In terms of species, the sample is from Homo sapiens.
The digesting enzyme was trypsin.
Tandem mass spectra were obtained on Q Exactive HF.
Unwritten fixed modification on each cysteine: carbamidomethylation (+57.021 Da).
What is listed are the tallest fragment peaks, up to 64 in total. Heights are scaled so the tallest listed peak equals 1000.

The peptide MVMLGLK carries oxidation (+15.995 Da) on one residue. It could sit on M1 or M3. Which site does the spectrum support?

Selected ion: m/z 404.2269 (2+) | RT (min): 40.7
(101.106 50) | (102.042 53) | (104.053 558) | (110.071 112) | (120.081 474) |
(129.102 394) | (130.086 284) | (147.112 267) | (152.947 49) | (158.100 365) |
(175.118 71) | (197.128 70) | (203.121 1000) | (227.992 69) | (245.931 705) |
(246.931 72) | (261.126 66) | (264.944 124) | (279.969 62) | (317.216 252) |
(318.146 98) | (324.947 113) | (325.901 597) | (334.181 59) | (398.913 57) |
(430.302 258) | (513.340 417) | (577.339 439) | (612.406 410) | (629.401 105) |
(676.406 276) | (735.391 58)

MVM(+15.99)LGLK, with M3 as the site. Supporting ion data: y(5) at 577.339 and y(6) at 676.406. Fit: M3, not M1.

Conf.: very strong
Peak labels: 101.106 is imm K | 104.053 is imm M | 129.102 is y(1)-H2O | 130.086 is y(1)-NH3 | 147.112 is y(1) | 203.121 is a(2) | 261.126 is int M(+15.99)L | 317.216 is y(3) | 318.146 is int M(+15.99)LG | 430.302 is y(4) | 513.340 is y(5)-CH4SO | 577.339 is y(5) | 612.406 is y(6)-CH4SO | 676.406 is y(6)